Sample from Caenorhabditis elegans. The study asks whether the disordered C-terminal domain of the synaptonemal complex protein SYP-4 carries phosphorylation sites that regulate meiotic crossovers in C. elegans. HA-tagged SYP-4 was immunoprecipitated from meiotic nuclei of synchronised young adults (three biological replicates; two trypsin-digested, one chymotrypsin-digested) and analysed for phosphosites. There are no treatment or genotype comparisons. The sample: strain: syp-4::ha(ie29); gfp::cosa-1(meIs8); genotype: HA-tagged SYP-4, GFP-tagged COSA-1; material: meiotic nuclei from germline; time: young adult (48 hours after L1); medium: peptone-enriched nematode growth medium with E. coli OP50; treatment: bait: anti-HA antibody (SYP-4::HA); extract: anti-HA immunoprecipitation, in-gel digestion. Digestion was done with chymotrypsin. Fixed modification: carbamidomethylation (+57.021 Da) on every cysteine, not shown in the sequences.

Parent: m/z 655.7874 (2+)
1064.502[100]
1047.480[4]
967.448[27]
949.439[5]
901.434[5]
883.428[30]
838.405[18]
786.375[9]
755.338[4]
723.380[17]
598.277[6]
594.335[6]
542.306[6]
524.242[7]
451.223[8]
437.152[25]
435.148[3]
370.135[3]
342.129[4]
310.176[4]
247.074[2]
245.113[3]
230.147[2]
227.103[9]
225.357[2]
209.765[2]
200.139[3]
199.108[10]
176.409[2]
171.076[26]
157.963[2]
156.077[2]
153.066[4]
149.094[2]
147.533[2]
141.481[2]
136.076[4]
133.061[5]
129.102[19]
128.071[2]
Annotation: 310.176 (y2 +KY); 594.335 (y4 +RQ); 723.380 (y5 +E); 838.405 (y6 +D); 967.448 (y7 +E); 1064.502 (y8 +P); 598.277 (y9++ +M); 247.074 (b2 +DM); 949.439 (y7-H2O); 1047.480 (y8-NH3); 524.242 (y8-NH3++); 199.108 (int PE-CO); 227.103 (int PE); 342.129 (int PED); 542.306 (int ERQK); 136.076 (Y immonium)
Sequence: DMPEDERQKY
Match confidence: almost certain
Lower-ranked matches: none
Formula: C54H83N15O21S
Theoretical neutral mass: 1309.5609 Da
Explained intensity: 58%
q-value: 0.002
From protein: Obg-like ATPase 1 (ola-1, P91917)
Observed mass: 1309.560 Da